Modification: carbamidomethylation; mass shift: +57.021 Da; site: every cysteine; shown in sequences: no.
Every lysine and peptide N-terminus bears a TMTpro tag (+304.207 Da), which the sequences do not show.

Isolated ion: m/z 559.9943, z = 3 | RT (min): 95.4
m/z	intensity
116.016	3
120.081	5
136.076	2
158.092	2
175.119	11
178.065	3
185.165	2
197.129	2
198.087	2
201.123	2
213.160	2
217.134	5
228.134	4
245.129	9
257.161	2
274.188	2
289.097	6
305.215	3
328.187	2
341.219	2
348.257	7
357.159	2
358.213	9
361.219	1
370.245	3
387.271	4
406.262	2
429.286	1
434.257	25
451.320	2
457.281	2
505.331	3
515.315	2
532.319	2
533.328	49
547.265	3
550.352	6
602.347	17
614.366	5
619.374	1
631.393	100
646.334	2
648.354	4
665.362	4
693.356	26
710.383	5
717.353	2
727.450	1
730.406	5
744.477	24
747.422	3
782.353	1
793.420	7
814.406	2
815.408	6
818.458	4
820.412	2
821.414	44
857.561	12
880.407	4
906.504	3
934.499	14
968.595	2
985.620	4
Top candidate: EVCQLLPFLVR
ID confidence: almost certain, 99%
Chemical formula: C71[13C]7H129N17[15N]2O19S; Mass error: +0.1 ppm; Explained intensity: 79%; Protein: Neurochondrin (Ncdn, O35095); Species: Rattus norvegicus; Observed mass: 1676.961 Da; Residues the ladder does not order: P7-F8
Peak assignments: 120.08 -> imm F; 158.09 -> y1-NH3; 175.12 -> y1; 185.17 -> internal-LV-CO; 213.16 -> internal-LV; 217.13 -> internal-PF-CO; 245.13 -> internal-PF; 257.16 -> y2-NH3; 274.19 -> y2; 289.10 -> internal-CQ; 305.22 -> intact tag; 358.21 -> internal-LPF; 370.25 -> y3-NH3; 387.27 -> y3; 406.26 -> a1; 429.29 -> y7 2+; 434.26 -> b1; 457.28 -> internal-PFLV; 505.33 -> a2; 515.32 -> b2-H2O; 533.33 -> b2; 614.37 -> y5-NH3; 631.39 -> y5; 665.36 -> a3; 693.36 -> b3; 727.45 -> y6-NH3; 744.48 -> y6; 793.42 -> a4; 821.41 -> b4; 857.56 -> y7; 906.50 -> a5; 934.50 -> b5; 968.60 -> y8-NH3; 985.62 -> y8

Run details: Sample source (organism): Rattus norvegicus. Protease used: trypsin. MS instrument: Q Exactive HF.